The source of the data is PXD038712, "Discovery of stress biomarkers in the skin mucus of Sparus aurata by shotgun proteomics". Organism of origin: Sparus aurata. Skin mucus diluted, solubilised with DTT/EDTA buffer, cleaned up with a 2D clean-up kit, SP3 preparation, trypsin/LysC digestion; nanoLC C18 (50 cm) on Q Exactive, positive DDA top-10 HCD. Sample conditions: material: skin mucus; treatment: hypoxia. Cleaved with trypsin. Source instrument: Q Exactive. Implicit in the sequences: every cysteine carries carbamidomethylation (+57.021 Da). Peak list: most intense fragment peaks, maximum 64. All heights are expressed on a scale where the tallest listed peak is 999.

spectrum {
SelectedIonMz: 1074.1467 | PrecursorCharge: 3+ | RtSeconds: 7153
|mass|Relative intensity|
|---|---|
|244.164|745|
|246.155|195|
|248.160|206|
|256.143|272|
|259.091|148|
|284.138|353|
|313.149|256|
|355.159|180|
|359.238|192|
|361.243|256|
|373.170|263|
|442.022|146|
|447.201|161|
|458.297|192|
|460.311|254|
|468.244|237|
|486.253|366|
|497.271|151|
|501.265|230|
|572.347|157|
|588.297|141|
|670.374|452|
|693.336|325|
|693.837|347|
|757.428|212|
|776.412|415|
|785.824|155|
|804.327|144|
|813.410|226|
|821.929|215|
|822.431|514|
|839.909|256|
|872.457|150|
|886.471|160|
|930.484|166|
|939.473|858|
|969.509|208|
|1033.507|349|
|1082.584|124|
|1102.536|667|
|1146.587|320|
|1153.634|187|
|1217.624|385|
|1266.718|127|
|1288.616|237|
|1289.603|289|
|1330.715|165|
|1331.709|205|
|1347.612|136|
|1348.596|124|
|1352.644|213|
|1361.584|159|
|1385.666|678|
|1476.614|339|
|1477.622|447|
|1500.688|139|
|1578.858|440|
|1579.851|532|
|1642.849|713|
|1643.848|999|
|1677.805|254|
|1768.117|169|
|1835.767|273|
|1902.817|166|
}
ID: GSTNEDLDSLKESTNEDPWYYSNDVLTK [0.90]
Modifications: none
Chemical formula: C138H206N34O55
Calculated mass: 3219.4368 Da
Intensity explained: 26%
Cleavages seen: 9 of 27
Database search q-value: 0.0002
Protein: Neoverrucotoxin subunit beta-like (LOC115571480, A0A671Y352)
Stretches of unproven order: G1-E16, S22-D24, T27-K28
Peak annotations:
248.160: y2
361.243: y3
460.311: y4
776.412: y7
939.473: y8
1102.536: y9
1288.616: y10
1385.666: y11
693.336: y11^2+
1500.688: y12
1835.767: b17
447.201: PWY internal
693.837: y11^2+ isotope